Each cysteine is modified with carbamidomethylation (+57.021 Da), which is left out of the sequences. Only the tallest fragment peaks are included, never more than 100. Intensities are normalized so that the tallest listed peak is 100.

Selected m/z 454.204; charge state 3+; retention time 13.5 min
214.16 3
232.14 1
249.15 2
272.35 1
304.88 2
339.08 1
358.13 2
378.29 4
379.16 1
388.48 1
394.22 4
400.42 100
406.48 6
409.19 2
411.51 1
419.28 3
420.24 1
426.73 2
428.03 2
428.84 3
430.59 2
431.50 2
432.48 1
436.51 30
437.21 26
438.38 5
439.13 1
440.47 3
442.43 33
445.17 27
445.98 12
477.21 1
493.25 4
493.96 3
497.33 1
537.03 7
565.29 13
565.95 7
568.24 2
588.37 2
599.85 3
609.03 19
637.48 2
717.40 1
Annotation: 400.42 y3+ +KPR; 249.15 y4++ +P; 378.29 y6++ +EE; 493.25 y8++ +N[Deamidated]D; 565.29 y10++ +GS; 609.03 y11++ +S; 214.16 b3-H2O+
ID: SGSGSN[Deamidated]DEEPKPR, highly likely
Modified residues: deamidation on N6
Calculated mass: 1359.5903 Da
Explained intensity: 41%
Backbone bonds with an ion: 6 of 12
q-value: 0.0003

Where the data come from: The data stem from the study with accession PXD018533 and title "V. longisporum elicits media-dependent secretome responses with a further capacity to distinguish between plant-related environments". The biological source of the sample is Verticillium longisporum. Experimental condition: strain: Vl43; material: culture supernatant (exoproteome); medium: simulated xylem medium; time: 4 days in test medium after 4 days pre-culture. Digestion: trypsin. Instrument: LTQ Orbitrap Velos; fragmentation: CID. MS2 resolution: low (0.5 m/z tolerance).